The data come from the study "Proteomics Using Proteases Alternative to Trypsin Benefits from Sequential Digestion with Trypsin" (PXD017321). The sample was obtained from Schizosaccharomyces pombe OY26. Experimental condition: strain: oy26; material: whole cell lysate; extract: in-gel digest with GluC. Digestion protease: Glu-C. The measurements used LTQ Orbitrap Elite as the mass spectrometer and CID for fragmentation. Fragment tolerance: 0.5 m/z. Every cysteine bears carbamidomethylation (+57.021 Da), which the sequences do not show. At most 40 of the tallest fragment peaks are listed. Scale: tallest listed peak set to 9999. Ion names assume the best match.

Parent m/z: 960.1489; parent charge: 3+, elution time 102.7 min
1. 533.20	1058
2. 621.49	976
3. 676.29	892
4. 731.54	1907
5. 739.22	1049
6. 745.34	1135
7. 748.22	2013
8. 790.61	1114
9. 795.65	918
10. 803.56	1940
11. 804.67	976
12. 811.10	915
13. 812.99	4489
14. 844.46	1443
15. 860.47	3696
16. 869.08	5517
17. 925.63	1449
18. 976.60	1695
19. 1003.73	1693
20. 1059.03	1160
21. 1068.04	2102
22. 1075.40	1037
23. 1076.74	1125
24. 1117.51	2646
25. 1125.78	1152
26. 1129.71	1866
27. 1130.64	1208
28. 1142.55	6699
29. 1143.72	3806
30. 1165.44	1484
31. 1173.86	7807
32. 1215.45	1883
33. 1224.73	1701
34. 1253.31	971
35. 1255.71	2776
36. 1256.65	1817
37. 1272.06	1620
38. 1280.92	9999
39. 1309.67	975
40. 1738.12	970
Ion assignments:
533.20  y5
745.34  y7 +VI
1142.55  y11
1255.71  y12 +L
748.22  b14^2
869.08  b16^2 +EL
1003.73  b19^2 +PDG
1117.51  b21^2 +QV
1173.86  b22^2 +I
1280.92  b24^2 +TI
1309.67  b25^2 +G
803.56  b15-18^2
1143.72  y11 M+1
1256.65  y12 M+1
Hits:
1) LQTAAQSSSLEKSYELPDGQVITIGNE 0.90
Formula: C123H200N32O47 | Backbone bonds with an ion: 9 of 26 | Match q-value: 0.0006 | Protein: Actin (act1, P10989) | Taxon: Schizosaccharomyces pombe | Neutral mass: 2877.425 Da